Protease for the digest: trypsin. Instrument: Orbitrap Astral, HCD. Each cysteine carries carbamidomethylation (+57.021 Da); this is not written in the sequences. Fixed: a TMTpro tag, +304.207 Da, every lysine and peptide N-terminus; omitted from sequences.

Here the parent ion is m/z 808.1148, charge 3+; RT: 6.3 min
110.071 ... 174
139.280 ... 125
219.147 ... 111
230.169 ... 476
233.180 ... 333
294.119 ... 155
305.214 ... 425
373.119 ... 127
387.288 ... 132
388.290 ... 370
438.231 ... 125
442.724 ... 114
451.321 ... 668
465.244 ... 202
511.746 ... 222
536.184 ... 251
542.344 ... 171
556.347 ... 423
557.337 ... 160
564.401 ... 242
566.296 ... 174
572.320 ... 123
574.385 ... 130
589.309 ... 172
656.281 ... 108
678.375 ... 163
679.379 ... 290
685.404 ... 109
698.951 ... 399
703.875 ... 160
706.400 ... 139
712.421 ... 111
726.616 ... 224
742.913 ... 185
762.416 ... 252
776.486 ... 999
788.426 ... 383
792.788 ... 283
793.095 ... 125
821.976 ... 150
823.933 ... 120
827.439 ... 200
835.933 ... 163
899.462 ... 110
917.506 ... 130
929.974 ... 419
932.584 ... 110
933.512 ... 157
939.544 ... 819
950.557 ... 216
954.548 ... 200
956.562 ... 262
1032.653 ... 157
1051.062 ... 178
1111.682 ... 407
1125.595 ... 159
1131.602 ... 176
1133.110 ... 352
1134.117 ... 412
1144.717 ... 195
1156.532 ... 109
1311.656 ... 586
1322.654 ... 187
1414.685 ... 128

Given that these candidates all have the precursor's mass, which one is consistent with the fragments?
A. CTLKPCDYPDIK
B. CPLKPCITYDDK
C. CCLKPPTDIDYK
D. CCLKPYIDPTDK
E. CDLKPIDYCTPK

A: CTLKPCDYPDIK.

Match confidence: 0.99
Annotation:
  305.21 cleaved tag
  373.12 internal PCD
  451.32 y1+
  465.24 b1+
  536.18 internal PCDY
  556.35 b4++
  564.40 y2+
  566.30 b2+
  679.38 b3+
  776.49 y4+
  823.93 b8++
  929.97 b10++
  939.54 y5+
  1111.68 b4+
  1311.66 y8+